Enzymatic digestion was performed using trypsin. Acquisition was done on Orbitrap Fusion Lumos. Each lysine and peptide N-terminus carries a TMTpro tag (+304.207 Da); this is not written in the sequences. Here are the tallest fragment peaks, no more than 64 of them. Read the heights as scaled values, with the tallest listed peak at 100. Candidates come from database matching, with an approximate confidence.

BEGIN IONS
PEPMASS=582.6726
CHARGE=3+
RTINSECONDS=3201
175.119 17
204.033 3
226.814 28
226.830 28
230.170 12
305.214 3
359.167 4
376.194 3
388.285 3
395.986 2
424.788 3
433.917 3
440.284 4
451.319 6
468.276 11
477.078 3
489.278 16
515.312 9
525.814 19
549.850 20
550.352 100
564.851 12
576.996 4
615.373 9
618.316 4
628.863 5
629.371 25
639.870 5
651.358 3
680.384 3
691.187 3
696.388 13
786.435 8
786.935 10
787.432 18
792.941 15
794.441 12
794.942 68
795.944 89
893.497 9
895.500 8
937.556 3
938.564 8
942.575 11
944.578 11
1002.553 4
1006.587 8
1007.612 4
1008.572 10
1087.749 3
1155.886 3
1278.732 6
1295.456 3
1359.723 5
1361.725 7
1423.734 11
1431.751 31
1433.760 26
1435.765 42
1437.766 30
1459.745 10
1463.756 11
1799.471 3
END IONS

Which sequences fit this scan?
* YIDKELSNR, firm

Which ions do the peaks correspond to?
175.119 is y1; 376.194 is y3; 489.278 is y4; 618.316 is y5; 525.814 is y6++; 1278.732 is y8; 639.870 is y8++; 468.276 is b1; 696.388 is b3; 564.851 is b4++; 629.371 is b5++; 359.167 is y3-NH3; 440.284 is a1; 576.996 is p-NH3+++; 305.214 is tag ion

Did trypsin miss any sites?
missed=1; after K4.

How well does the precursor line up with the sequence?
Theoretical m/z = 582.6729, thus error = -0.5 ppm.

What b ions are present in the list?
b1, b3, b4 and b5.